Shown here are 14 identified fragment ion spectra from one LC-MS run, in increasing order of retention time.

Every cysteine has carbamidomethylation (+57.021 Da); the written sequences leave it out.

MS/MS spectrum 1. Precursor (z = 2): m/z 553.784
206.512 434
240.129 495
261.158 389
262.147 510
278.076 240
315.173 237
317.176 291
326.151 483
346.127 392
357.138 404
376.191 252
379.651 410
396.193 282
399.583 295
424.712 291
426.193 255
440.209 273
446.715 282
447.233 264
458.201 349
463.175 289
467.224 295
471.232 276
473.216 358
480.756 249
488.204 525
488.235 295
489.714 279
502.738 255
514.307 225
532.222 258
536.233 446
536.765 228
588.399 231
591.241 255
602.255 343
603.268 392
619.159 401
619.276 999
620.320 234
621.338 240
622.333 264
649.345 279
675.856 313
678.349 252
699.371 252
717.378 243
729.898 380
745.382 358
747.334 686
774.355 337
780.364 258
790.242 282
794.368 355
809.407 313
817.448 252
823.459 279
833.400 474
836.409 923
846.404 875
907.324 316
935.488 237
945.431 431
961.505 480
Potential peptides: {"FLVQQDSNR": "secure"}
Organism: Schizosaccharomyces pombe
Annotation: 376.19 -> y_3, 619.28 -> y_5, 747.33 -> y_6, 846.40 -> y_7, 261.16 -> b_2, 602.26 -> y_5-NH3

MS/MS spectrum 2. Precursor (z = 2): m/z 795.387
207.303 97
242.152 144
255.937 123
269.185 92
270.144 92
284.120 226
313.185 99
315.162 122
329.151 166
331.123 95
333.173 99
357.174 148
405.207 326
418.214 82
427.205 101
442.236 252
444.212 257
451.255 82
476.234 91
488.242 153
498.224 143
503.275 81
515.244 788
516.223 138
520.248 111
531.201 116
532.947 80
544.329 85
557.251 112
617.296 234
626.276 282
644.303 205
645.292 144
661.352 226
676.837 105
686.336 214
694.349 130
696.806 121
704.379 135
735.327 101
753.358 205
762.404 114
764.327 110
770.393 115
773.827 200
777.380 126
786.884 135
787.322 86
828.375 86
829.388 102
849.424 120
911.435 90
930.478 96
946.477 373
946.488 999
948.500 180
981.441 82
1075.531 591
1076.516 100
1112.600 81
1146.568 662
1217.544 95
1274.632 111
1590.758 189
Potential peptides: {"SDIQAEPSTGTLENK": "secure"}
Organism: Schizosaccharomyces pombe
Annotation: 503.28 -> y_4, 661.35 -> y_6, 762.40 -> y_7, 849.42 -> y_8, 946.49 -> y_9, 1075.53 -> y_10, 1146.57 -> y_11, 1274.63 -> y_12, 694.35 -> y_13++, 444.21 -> b_4, 515.24 -> b_5, 828.38 -> b_8, 498.22 -> b_5-NH3, 626.28 -> b_6-H2O, 786.88 -> prec-NH3++, 242.15 -> internal-IQ, 313.19 -> internal-IQA

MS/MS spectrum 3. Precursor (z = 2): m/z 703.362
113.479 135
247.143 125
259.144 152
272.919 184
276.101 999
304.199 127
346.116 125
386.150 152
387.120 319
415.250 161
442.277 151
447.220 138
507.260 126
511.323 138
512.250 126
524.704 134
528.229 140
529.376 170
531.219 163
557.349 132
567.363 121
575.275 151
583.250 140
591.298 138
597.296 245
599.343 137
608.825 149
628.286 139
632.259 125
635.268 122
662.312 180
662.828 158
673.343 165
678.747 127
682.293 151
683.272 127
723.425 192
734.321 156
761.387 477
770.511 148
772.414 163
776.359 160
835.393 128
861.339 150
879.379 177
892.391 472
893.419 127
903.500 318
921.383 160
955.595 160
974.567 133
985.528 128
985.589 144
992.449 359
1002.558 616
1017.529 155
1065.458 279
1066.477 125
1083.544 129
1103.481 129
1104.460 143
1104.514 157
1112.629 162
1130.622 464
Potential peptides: {"TTVIVGTVTDDER": "probable"}
Organism: Schizosaccharomyces pombe
Annotation: 635.27 -> y_5, 734.32 -> y_6, 892.39 -> y_8, 415.25 -> b_4

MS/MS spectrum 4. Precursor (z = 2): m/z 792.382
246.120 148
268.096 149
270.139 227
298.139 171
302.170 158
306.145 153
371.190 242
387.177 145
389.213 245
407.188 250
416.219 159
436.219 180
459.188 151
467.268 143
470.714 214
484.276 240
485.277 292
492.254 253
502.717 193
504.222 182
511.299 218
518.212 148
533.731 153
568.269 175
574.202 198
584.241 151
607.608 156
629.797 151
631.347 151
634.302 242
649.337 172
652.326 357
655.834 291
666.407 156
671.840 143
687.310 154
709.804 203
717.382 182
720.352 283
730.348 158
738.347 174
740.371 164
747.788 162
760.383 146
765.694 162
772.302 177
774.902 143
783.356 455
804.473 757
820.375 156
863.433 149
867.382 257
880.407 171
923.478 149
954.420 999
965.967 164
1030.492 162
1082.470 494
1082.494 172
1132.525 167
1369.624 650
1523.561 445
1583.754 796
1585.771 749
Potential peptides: {"TISSLQSM[Oxidation]LDESTR": "probable"}
Organism: Schizosaccharomyces pombe
Annotation: 720.35 -> y_6, 867.38 -> y_7, 954.42 -> y_8, 1082.47 -> y_9, 1369.62 -> y_12, 302.17 -> b_3, 717.38 -> b_7, 371.19 -> b_4-H2O, 484.28 -> b_5-H2O, 760.38 -> prec-CH4SO++, 1583.75 -> prec

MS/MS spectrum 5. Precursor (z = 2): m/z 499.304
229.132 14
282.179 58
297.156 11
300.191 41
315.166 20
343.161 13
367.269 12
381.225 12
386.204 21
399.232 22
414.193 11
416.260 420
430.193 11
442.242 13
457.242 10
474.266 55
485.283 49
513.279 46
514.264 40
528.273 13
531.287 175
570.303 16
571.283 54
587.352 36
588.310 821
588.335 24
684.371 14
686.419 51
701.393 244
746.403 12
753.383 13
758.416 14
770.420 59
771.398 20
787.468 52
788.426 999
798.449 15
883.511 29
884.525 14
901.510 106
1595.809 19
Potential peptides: {"LPTVIPTTR": "probable"}
Organism: Schizosaccharomyces pombe
Annotation: 474.27 -> y_4, 587.35 -> y_5, 686.42 -> y_6, 787.47 -> y_7, 884.53 -> y_8, 457.24 -> y_4-NH3

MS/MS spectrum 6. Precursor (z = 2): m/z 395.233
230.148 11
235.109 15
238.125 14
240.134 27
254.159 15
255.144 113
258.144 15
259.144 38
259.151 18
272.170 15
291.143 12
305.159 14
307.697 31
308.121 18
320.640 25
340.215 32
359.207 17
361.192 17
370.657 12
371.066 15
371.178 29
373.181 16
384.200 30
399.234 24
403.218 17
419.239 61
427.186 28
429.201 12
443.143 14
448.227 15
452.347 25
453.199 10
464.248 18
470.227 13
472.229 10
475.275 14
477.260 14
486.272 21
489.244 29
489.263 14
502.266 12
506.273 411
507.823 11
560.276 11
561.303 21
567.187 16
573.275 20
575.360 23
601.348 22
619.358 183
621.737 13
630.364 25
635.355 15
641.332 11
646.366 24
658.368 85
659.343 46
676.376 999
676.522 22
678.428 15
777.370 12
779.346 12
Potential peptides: {"LGLSFPR": "secure"}
Organism: Schizosaccharomyces pombe
Annotation: 272.17 -> y_2, 419.24 -> y_3, 506.27 -> y_4, 619.36 -> y_5, 676.38 -> y_6, 254.16 -> y_2-H2O, 255.14 -> y_2-NH3, 489.24 -> y_4-NH3, 601.35 -> y_5-H2O, 658.37 -> y_6-H2O, 659.34 -> y_6-NH3, 235.11 -> internal-SF, 240.13 -> internal-GLS-H2O, 258.14 -> internal-GLS

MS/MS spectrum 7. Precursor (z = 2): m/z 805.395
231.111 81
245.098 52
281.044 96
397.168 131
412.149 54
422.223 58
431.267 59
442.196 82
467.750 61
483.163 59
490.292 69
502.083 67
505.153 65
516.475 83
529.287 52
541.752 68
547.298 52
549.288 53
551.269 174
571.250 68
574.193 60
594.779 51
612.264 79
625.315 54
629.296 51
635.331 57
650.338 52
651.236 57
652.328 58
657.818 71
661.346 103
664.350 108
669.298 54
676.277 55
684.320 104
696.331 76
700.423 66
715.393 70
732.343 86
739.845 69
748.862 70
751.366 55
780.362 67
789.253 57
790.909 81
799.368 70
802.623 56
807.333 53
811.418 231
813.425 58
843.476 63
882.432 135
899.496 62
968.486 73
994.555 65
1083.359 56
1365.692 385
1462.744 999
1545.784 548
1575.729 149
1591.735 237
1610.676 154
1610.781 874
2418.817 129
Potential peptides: {"M[Oxidation]PPNETLFLESTSK": "probable"}
Organism: Schizosaccharomyces pombe
Annotation: 422.22 -> y_4, 551.27 -> y_5, 664.35 -> y_6, 811.42 -> y_7, 1365.69 -> y_12, 1462.74 -> y_13, 245.10 -> b_2, 799.37 -> b_7, 882.43 -> b_8-CH4SO, 442.20 -> internal-PNET, 652.33 -> internal-PPNETL

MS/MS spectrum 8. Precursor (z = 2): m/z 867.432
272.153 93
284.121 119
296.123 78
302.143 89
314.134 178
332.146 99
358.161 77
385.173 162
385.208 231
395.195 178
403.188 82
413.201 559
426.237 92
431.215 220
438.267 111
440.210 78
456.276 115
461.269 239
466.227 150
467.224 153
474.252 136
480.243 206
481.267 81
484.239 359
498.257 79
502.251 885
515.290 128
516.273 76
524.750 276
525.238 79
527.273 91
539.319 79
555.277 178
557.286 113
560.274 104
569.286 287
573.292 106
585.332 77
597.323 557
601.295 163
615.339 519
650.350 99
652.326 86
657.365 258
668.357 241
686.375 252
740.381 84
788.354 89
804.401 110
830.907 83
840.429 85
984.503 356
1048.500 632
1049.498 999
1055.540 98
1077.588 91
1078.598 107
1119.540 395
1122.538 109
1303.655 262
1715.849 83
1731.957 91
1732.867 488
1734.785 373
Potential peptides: {"ETTVAIAPM[Oxidation]LDDSNLK": "probable"}
Organism: Schizosaccharomyces pombe
Annotation: 461.27 -> y_4, 804.40 -> y_7, 1048.50 -> y_9, 524.75 -> y_9++, 1119.54 -> y_10, 560.27 -> y_10++, 1303.66 -> y_12, 652.33 -> y_12++, 332.15 -> b_3, 431.22 -> b_4, 502.25 -> b_5, 615.34 -> b_6, 686.38 -> b_7, 467.22 -> y_8-H2O++, 984.50 -> y_9-CH4SO, 1055.54 -> y_10-CH4SO, 314.13 -> b_3-H2O, 413.20 -> b_4-H2O, 484.24 -> b_5-H2O, 597.32 -> b_6-H2O, 668.36 -> b_7-H2O

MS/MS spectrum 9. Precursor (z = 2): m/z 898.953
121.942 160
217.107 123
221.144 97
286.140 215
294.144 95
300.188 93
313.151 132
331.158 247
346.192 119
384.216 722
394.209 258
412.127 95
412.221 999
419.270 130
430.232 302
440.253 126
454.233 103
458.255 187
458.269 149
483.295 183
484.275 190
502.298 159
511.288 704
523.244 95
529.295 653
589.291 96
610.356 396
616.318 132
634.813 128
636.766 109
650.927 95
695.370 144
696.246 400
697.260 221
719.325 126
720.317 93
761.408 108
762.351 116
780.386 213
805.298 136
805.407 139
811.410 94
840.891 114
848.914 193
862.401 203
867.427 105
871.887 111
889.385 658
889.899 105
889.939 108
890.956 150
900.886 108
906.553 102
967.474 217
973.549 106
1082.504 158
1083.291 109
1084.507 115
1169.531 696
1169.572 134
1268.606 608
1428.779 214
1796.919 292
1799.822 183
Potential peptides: {"ATGTVVVSDTGDFESIAK": "probable"}
Organism: Schizosaccharomyces pombe
Annotation: 967.47 -> y_9, 1082.50 -> y_10, 1169.53 -> y_11, 1268.61 -> y_12, 634.81 -> y_12++, 331.16 -> b_4, 430.23 -> b_5, 529.30 -> b_6, 313.15 -> b_4-H2O, 412.22 -> b_5-H2O, 511.29 -> b_6-H2O, 610.36 -> b_7-H2O, 889.94 -> prec-H2O++

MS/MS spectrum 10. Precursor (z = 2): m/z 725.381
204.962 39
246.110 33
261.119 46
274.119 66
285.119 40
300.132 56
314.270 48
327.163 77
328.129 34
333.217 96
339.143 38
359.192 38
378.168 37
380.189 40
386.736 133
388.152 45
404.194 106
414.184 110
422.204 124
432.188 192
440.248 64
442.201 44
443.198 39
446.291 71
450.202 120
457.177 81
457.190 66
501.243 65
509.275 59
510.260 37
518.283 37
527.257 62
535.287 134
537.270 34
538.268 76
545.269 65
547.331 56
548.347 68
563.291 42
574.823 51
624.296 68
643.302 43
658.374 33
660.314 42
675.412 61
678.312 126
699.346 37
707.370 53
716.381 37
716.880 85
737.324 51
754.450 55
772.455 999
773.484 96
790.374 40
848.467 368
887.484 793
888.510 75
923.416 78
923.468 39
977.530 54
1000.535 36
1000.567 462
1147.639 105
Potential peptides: {"GTGSFIDPQTLSVK": "secure"}
Organism: Schizosaccharomyces pombe
Annotation: 333.22 -> y_3, 446.29 -> y_4, 675.41 -> y_6, 772.46 -> y_7, 386.74 -> y_7++, 887.48 -> y_8, 1000.57 -> y_9, 1147.64 -> y_10, 450.20 -> b_5, 563.29 -> b_6, 678.31 -> b_7, 658.37 -> y_6-NH3, 754.45 -> y_7-H2O, 285.12 -> b_4-H2O, 432.19 -> b_5-H2O, 545.27 -> b_6-H2O, 422.20 -> a_5, 535.29 -> a_6, 716.38 -> prec-H2O++, 716.88 -> prec-NH3++, 246.11 -> internal-TGS

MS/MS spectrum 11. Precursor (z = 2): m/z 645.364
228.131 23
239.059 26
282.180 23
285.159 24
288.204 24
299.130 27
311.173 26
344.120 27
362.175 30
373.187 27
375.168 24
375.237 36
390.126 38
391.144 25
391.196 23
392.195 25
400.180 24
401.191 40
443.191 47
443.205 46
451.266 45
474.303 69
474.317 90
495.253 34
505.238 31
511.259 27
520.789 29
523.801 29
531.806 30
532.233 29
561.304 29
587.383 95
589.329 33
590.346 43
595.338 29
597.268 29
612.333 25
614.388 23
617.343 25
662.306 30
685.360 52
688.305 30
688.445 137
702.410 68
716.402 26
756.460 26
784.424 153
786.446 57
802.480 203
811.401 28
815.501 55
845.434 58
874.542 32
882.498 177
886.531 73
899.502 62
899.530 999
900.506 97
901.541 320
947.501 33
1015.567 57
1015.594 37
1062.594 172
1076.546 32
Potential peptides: {"NIYPNTLSVLR": "secure"}
Organism: Schizosaccharomyces pombe
Annotation: 288.20 -> y_2, 474.30 -> y_4, 587.38 -> y_5, 688.45 -> y_6, 802.48 -> y_7, 899.53 -> y_8, 1062.59 -> y_9, 531.81 -> y_9++, 228.13 -> b_2, 391.20 -> b_3, 882.50 -> y_8-NH3, 373.19 -> b_3-H2O, 375.17 -> internal-YPN, 612.33 -> internal-PNTLSV

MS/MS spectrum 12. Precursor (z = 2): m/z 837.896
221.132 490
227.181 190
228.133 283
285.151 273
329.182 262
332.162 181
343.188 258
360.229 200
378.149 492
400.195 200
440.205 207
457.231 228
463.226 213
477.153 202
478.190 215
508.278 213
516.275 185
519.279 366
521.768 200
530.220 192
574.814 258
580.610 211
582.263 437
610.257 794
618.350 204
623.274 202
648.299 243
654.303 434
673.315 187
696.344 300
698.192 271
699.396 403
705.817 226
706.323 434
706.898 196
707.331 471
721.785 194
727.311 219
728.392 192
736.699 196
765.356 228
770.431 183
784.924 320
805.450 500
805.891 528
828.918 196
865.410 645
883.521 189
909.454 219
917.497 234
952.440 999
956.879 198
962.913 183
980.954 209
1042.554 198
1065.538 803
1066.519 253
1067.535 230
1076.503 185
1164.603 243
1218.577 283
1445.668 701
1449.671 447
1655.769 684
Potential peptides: {"FM[Oxidation]TDVLSCSVDSLGK": "probable"}
Organism: Schizosaccharomyces pombe
Annotation: 519.28 -> y_5, 618.35 -> y_6, 865.41 -> y_8, 952.44 -> y_9, 1065.54 -> y_10, 1164.60 -> y_11, 610.26 -> b_5, 332.16 -> b_3-CH4SO, 378.15 -> b_3-H2O, 582.26 -> a_5, 805.89 -> prec-CH4SO++

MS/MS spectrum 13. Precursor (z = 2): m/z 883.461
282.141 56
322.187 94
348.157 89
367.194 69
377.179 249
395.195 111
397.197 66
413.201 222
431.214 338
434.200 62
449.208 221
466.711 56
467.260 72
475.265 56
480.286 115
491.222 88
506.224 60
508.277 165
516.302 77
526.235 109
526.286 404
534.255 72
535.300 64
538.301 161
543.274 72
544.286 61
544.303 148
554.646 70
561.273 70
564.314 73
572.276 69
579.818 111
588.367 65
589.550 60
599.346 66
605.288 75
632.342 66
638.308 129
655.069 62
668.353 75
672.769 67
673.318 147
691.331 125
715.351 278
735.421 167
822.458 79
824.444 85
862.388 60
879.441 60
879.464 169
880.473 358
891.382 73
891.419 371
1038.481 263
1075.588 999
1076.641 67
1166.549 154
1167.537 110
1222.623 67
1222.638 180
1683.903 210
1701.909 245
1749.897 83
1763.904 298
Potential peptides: {"ELTSIM[Oxidation]PVGSSINVFR": "secure"}
Organism: Schizosaccharomyces pombe
Annotation: 322.19 -> y_2, 535.30 -> y_4, 735.42 -> y_6, 822.46 -> y_7, 879.46 -> y_8, 1075.59 -> y_10, 538.30 -> y_10++, 1222.62 -> y_11, 668.35 -> y_12++, 431.21 -> b_4, 544.30 -> b_5, 691.33 -> b_6, 413.20 -> b_4-H2O, 526.29 -> b_5-H2O, 673.32 -> b_6-H2O, 880.47 -> b_9-CH4SO, 516.30 -> a_5, 348.16 -> internal-SIM[Oxidation], 449.21 -> internal-TSIM[Oxidation]

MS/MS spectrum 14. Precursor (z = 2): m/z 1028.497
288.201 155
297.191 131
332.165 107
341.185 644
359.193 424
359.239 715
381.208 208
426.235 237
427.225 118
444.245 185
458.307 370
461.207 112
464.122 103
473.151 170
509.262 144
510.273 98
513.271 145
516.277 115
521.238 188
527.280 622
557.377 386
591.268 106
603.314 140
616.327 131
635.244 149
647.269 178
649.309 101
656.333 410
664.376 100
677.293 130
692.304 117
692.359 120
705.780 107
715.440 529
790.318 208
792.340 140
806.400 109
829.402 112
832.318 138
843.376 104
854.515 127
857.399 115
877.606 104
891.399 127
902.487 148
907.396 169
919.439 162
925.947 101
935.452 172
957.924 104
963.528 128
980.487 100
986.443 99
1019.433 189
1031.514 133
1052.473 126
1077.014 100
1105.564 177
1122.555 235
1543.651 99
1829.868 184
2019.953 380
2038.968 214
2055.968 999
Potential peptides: {"AASLTTFNECDMSAVVALR": "secure"}
Organism: Schizosaccharomyces pombe
Annotation: 288.20 -> y_2, 359.24 -> y_3, 458.31 -> y_4, 557.38 -> y_5, 715.44 -> y_7, 857.40 -> y_15++, 444.25 -> b_5, 692.36 -> b_7, 806.40 -> b_8, 935.45 -> b_9, 426.24 -> b_5-H2O, 527.28 -> b_6-H2O, 2055.97 -> prec

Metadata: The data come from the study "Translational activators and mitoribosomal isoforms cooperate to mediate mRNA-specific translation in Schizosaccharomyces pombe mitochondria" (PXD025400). Sample: Schizosaccharomyces pombe 927. The study identifies translational activators (Cbp7, Cbp8) and partners controlling Cytb and Cox1 synthesis in fission yeast mitochondria. cMyc-tagged Cbp7, Mrh5 and Ppr4 were immunoprecipitated from mitochondrial extracts, with an untagged wild type as control, and co-purifying proteins were identified by LC-MS/MS. Anti-cMyc immunoprecipitation from mitochondria (Mg2+), short SDS-PAGE migration, Coomassie staining, in-gel trypsin digestion; nanoElute C18 Aurora column 100 min gradient, timsTOF Pro PASEF DDA, m/z 100-1700. The sample: material: mitochondria; extract: anti-cMyc immunoprecipitate. Digested with trypsin. Instrument of acquisition: timsTOF Pro.